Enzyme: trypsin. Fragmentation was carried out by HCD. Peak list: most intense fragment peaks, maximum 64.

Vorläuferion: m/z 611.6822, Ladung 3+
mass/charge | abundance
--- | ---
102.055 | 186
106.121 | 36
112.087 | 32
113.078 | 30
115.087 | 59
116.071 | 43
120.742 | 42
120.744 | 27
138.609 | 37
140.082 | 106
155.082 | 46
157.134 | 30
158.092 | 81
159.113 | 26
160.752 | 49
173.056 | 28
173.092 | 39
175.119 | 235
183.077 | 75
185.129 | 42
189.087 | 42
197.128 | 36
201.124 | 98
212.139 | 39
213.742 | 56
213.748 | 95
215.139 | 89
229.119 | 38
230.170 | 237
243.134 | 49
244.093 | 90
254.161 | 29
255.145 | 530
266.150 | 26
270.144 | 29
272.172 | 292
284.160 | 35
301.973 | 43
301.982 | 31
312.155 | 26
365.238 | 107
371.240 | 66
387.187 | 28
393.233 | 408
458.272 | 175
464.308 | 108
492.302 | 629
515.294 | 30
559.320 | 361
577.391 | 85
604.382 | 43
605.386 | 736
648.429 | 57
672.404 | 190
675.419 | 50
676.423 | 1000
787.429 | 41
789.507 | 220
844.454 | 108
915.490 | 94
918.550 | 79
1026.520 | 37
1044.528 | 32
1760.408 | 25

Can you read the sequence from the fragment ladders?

With a charge of 3+, the precursor at m/z 611.6822 amounts to 1832.025 Da as a neutral molecule.

Reading from the C-terminal end, the y series starts at water plus a proton (19.018):
y1 175.119: +156.101 = R
y2 272.172: +97.053 = P
y3 371.240: +99.068 = V
y4 458.272: +87.032 = S
y5 559.320: +101.048 = T
y6 672.404: +113.084 = L/I
y7 787.429: +115.025 = D
y8 844.454: +57.025 = G
y9 915.490: +71.036 = A
y10 1044.528: +129.038 = E
Remainder from the last y ion to MH+: 788.50 = a stretch of undetermined residues

In the b series, reading runs from the N-terminus and begins at a proton (1.007):
b1 393.233: +392.226 = Y with the terminal +229.16
b2 492.302: +99.069 = V
b3 605.386: +113.084 = L/I
b4 676.423: +71.037 = A
b5 789.507: +113.084 = L/I
b6 918.550: +129.043 = E

The assignment is (tmt)-YVLALEAGDITSVPR, and calculation gives its mass as 1832.025 Da. The masses do not tell L from I, so that choice is not read from the ladders.

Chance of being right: 0.99
Matched peaks:
mz,ion
175.119,y_1
272.172,y_2
371.240,y_3
458.272,y_4
559.320,y_5
672.404,y_6
787.429,y_7
844.454,y_8
915.490,y_9
1044.528,y_10
393.233,b_1
492.302,b_2
605.386,b_3
676.423,b_4
789.507,b_5
918.550,b_6
158.092,y_1-NH3
254.161,y_2-H2O
255.145,y_2-NH3
1026.520,y_10-H2O
365.238,a_1
464.308,a_2
577.391,a_3
648.429,a_4
157.134,internal-LA-CO
173.056,internal-GD
185.129,internal-LA
189.087,internal-TS
197.128,internal-VP
201.124,internal-DI-CO
215.139,internal-IT
229.119,internal-DI
243.134,internal-LE
244.093,internal-AGD
266.150,internal-SVP-H2O
284.160,internal-SVP
387.187,internal-GDIT
102.055,imm. E
112.087,imm. R-NH3
230.170,whole tag